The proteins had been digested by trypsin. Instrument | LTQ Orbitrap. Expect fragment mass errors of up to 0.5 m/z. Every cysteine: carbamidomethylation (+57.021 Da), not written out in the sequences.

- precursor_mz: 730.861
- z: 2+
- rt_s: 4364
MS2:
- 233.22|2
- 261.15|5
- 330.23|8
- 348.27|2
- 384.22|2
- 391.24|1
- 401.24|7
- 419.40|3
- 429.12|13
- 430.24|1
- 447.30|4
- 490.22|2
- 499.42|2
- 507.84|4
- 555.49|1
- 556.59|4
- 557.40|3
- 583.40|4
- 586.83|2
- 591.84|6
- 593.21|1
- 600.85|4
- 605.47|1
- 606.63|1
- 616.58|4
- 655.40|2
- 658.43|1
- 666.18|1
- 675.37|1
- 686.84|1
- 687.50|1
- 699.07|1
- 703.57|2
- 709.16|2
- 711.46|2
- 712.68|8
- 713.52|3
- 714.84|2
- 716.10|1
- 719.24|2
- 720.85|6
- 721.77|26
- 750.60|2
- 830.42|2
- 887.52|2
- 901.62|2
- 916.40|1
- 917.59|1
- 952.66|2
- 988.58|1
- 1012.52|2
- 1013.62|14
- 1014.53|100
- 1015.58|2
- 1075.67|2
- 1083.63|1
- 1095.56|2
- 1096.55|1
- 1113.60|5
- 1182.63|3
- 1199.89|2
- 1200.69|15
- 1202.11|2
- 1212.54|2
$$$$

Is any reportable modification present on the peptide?
Reportable modification: yes; a heavy SILAC label on K13.

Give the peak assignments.
233.22 (a2), 261.15 (b2), 330.23 (b3-18), 348.27 (b3), 384.22 (y3), 419.40 (a4), 429.12 (b4-18), 430.24 (b4-18 13C), 447.30 (b4), 507.84 (y9^2), 591.84 (y11-18^2), 600.85 (y11^2), 655.40 (y6), 721.77 (prec-18^2), 887.52 (b8-18), 1014.53 (y9), 1015.58 (y9 13C), 1095.56 (y10-18), 1113.60 (y10), 1182.63 (y11-18), 1200.69 (y11)

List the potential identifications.
LFSVPDFVGDACK[Label:13C(6)], 99%